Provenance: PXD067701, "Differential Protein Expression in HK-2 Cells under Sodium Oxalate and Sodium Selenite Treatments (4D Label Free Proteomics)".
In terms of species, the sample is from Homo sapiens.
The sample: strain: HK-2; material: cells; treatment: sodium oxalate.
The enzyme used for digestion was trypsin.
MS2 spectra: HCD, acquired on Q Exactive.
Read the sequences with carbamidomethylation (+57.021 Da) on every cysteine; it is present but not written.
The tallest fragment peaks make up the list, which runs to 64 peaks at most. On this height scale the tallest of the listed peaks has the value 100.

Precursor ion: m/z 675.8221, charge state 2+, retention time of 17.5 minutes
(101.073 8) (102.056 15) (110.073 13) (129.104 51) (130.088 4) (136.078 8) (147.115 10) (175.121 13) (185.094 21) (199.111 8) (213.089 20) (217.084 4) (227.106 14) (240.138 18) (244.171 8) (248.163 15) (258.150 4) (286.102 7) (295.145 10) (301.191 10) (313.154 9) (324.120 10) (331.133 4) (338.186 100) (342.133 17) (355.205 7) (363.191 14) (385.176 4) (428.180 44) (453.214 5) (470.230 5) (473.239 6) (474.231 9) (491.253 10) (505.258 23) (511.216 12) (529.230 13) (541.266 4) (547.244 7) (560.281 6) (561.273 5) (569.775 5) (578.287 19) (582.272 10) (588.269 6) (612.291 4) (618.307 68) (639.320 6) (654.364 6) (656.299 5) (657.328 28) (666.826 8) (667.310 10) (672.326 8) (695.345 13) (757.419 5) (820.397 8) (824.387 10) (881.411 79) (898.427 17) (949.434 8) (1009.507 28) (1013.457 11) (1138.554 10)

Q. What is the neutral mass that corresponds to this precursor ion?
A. By the relation M = (m/z − 1.00728) × 2, M is 1349.630 Da.

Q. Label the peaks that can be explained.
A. 175.12 (y1 +R); 338.19 (y2 +Y); 453.21 (y3 +D); 695.35 (y5 +IE); 824.39 (y6 +E); 881.41 (y7 +G); 1009.51 (y8 +K); 505.26 (y8++); 1138.55 (y9 +E); 569.78 (y9++); 618.31 (y10++ +P); 213.09 (b2 +DP); 342.13 (b3 +E); 470.23 (b4 +K); 656.30 (b6 +GE); 898.43 (b8 +IE); 1013.46 (b9 +D); 324.12 (b3-H2O); 185.09 (a2); 667.31 (prec-NH3++); 199.11 (int(PE-CO)); 227.11 (int(PE)); 240.14 (int(EK-H2O)); 258.15 (int(EK)); 355.21 (int(PEK)); 541.27 (int(PEKGE)); 102.06 (Imm-E); 136.08 (Imm-Y)

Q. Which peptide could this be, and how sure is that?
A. DPEKGEIEDYR, probability 0.99